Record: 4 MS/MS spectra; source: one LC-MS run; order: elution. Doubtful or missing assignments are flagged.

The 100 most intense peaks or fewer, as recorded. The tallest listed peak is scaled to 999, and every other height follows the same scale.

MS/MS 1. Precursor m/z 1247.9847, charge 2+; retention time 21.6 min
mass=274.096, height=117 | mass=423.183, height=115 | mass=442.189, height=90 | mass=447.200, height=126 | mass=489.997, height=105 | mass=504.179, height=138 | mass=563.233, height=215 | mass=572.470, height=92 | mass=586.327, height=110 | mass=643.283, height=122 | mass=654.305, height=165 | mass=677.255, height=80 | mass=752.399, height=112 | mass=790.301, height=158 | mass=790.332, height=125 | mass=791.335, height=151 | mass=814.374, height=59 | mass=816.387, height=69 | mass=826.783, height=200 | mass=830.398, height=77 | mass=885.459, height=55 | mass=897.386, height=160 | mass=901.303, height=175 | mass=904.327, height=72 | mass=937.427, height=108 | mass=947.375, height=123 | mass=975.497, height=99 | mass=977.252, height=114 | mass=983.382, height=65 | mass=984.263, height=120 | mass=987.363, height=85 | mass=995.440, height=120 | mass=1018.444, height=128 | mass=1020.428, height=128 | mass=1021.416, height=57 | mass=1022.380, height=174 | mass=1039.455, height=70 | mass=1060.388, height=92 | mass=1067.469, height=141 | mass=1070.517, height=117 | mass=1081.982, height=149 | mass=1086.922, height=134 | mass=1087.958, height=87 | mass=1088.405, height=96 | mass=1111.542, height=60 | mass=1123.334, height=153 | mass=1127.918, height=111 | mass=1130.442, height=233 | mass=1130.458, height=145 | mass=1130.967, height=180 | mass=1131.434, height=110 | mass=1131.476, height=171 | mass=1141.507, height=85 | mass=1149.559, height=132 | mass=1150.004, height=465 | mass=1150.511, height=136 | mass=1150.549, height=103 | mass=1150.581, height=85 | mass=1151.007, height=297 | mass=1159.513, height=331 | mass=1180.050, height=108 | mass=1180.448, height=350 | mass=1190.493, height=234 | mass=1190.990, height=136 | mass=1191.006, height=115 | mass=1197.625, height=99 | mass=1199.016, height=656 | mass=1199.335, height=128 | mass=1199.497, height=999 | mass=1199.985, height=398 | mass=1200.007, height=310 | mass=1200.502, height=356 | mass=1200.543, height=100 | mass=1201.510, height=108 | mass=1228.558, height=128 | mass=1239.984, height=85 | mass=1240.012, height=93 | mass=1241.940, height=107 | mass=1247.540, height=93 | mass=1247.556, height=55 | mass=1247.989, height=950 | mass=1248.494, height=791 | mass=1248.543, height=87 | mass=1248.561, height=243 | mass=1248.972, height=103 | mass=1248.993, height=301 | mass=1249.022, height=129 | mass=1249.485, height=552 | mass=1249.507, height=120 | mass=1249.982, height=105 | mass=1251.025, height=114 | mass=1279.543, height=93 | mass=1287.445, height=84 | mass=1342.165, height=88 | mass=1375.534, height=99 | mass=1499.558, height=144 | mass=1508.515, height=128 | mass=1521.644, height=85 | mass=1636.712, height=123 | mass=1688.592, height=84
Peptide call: HPPDDDLSQDS[Phospho]PEQEASKS[Phospho]PR
Confidence in the match: moderate
Runners-up: HPPDDDLSQDS[Phospho]PEQEAS[Phospho]KSPR (very low); HPPDDDLSQDSPEQEAS[Phospho]KS[Phospho]PR (very low)
Protein's organism: Homo sapiens
Explained peaks (top candidate): [(654.31, "y5"), (1375.53, "y11"), (447.20, "b4"), (677.26, "b6"), (790.33, "b7"), (1287.45, "b11"), (1688.59, "y14-17"), (1130.46, "y20-98^2"), (1199.02, "parent-98^2"), (1247.99, "parent^2"), (1130.97, "y20-98^2 iso1"), (1131.48, "y20-98^2 iso2"), (1248.49, "parent^2 iso1")]

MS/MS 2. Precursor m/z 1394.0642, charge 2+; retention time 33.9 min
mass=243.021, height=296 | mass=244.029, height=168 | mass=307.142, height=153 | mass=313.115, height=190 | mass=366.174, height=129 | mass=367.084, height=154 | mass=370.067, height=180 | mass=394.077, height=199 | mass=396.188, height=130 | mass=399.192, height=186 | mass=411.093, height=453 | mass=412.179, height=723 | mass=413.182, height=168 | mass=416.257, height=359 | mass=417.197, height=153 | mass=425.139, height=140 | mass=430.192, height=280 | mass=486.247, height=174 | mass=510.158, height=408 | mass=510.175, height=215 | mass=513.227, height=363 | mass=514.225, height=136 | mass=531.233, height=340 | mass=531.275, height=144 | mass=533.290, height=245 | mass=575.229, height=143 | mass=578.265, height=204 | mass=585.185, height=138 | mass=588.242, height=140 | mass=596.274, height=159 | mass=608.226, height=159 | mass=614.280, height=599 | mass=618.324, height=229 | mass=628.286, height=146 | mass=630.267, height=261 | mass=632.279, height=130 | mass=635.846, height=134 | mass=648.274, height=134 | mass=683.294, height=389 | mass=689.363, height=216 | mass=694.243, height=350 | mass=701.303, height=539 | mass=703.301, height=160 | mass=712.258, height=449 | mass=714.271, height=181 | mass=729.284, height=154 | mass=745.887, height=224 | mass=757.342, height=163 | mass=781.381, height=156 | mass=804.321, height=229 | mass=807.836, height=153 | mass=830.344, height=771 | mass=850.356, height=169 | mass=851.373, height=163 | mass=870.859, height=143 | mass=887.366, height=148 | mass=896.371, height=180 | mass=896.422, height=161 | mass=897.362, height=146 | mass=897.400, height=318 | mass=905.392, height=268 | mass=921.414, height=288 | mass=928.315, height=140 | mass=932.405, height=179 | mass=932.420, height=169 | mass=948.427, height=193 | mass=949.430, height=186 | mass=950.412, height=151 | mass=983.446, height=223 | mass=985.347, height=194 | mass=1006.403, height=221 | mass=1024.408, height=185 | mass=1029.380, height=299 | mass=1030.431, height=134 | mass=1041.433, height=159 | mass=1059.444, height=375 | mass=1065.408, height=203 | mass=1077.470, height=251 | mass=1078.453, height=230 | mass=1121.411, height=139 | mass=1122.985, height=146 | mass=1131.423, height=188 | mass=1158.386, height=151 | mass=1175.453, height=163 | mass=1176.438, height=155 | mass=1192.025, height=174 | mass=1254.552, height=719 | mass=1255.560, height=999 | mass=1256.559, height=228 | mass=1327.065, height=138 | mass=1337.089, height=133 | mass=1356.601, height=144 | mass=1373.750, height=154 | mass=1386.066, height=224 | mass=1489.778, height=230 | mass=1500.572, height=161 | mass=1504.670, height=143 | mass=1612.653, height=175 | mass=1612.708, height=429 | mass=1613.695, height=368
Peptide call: S[Phospho]SSSVTTSETQPC[Carbamidomethyl]TPSSSDYSDLQR
Confidence in the match: low
Runners-up: SS[Phospho]SSVTTSETQPC[Carbamidomethyl]TPSSSDYSDLQR (very low); SSSS[Phospho]VTTSETQPC[Carbamidomethyl]TPSSSDYSDLQR (very low); SSS[Phospho]SVTTSETQPC[Carbamidomethyl]TPSSSDYSDLQR (very low)
Protein's organism: Homo sapiens
Explained peaks (top candidate): [(416.26, "y3"), (618.32, "y5"), (781.38, "y6"), (896.42, "y7"), (983.45, "y8"), (1254.55, "y11"), (1612.71, "y14"), (921.41, "y16^2"), (1175.45, "b11"), (411.09, "b4-18"), (430.19, "b5-98"), (510.16, "b5-18"), (531.23, "b6-98"), (632.28, "b7-98"), (712.26, "b7-18"), (928.32, "b9-18"), (1029.38, "b10-18"), (1077.47, "b11-98"), (1612.65, "b15-18"), (1255.56, "y11 iso1"), (1256.56, "y11 iso2")]

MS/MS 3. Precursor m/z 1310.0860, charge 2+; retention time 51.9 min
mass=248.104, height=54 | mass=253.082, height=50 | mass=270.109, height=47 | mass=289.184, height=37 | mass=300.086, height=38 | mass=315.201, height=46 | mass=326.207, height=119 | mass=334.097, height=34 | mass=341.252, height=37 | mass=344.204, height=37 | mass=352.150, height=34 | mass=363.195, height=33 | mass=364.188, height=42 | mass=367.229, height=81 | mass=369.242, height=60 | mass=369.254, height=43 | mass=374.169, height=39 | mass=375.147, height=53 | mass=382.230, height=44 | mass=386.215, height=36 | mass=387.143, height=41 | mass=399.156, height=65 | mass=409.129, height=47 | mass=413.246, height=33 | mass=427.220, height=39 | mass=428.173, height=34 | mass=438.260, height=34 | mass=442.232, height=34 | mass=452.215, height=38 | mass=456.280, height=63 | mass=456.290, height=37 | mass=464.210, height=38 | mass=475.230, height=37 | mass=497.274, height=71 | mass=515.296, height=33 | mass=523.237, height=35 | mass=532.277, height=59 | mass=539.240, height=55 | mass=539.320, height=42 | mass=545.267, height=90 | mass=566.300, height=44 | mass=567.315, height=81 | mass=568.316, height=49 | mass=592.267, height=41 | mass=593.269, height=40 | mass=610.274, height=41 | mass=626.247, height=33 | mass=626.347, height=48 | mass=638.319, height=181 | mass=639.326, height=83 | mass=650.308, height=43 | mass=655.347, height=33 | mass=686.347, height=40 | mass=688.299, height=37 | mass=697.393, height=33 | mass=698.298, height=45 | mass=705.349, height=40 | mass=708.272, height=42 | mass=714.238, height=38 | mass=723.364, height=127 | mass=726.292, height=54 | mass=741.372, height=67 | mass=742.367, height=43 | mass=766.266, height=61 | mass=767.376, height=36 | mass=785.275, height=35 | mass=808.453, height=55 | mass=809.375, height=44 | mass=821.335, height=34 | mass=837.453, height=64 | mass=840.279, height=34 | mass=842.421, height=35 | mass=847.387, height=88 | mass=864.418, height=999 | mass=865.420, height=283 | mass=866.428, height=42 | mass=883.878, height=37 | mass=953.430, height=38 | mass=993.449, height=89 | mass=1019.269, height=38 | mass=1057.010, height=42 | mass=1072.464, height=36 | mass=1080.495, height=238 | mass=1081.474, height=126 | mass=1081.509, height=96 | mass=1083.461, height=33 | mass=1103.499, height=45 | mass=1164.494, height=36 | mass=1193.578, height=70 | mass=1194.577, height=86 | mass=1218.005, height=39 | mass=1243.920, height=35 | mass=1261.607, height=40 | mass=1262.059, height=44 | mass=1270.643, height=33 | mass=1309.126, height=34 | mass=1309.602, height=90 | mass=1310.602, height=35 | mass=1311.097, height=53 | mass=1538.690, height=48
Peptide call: AILASESS[Phospho]IETEDLSEPEFQSTR
Confidence in the match: low
Runners-up: AILASES[Phospho]SIETEDLSEPEFQSTR (low)
Protein's organism: Homo sapiens
Explained peaks (top candidate): [(363.20, "y3"), (638.32, "y5"), (767.38, "y6"), (864.42, "y7"), (993.45, "y8"), (1080.50, "y9"), (1193.58, "y10"), (1538.69, "y13"), (1218.01, "y21^2"), (369.25, "b4"), (456.28, "b5"), (1081.47, "b10"), (847.39, "y7-17"), (567.32, "b6-18"), (741.37, "b8-98"), (821.34, "b8-18"), (1164.49, "b11-18"), (341.25, "a4"), (374.17, "PEF internal"), (375.15, "ASES internal"), (427.22, "LSEP internal"), (464.21, "FQST internal"), (568.32, "b6-18 iso1"), (639.33, "y5 iso1"), (865.42, "y7 iso1"), (866.43, "y7 iso2"), (1194.58, "y10 iso1")]

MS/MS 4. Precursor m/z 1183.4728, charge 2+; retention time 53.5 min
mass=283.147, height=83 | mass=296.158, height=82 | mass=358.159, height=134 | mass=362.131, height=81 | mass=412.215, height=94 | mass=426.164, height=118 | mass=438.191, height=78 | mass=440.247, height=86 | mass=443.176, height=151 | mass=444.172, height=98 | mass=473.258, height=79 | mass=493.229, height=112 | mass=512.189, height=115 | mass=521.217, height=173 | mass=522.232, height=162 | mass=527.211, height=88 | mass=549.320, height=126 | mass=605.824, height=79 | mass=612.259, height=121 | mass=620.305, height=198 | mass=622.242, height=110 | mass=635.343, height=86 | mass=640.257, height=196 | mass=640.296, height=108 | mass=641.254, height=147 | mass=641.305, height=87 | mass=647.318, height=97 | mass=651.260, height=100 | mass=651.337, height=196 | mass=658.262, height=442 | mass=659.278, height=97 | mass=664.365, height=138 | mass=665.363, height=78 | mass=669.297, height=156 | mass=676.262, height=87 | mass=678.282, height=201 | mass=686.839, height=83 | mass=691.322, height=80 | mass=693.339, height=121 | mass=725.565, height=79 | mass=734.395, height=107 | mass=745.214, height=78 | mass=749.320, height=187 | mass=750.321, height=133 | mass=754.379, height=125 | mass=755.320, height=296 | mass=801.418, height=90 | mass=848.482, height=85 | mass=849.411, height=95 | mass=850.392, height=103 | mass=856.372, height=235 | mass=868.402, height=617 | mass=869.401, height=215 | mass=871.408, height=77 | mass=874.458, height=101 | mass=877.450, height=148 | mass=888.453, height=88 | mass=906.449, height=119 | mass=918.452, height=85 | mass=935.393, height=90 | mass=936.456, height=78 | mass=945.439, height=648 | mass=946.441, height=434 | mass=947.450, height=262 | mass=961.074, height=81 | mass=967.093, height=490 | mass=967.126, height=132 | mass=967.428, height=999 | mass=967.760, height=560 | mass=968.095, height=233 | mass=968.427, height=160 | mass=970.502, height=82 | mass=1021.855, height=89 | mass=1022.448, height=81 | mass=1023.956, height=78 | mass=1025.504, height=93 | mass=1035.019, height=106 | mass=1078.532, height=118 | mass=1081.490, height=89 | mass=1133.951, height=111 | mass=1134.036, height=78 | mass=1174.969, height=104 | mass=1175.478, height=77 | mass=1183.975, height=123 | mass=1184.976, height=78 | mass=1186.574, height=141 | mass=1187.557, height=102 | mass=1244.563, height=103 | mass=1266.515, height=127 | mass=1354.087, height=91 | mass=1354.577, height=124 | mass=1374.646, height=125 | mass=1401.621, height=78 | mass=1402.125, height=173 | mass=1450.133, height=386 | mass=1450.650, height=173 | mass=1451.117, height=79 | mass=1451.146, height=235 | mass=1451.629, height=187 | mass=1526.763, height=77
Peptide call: LEDYFETDSSYS[Phospho]DANNFIR
Confidence in the match: very low
Runners-up: LEDYFETDSSY[Phospho]SDANNFIR (very low); LEDYFETDSS[Phospho]YSDANNFIR (very low); LEDYFETDS[Phospho]SYSDANNFIR (very low)
Protein's organism: Homo sapiens
Explained peaks (top candidate): [(549.32, "y4"), (734.40, "y6"), (849.41, "y7"), (1266.52, "y10"), (358.16, "b3"), (521.22, "b4"), (918.45, "y8-98"), (1081.49, "y9-98"), (493.23, "a4"), (1174.97, "parent-17^2"), (1175.48, "parent-17^2 iso1")]

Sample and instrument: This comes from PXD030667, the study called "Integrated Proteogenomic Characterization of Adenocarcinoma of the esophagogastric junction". Sample organism: Homo sapiens. The peptides come from proteins digested with trypsin. Recorded on autoflex.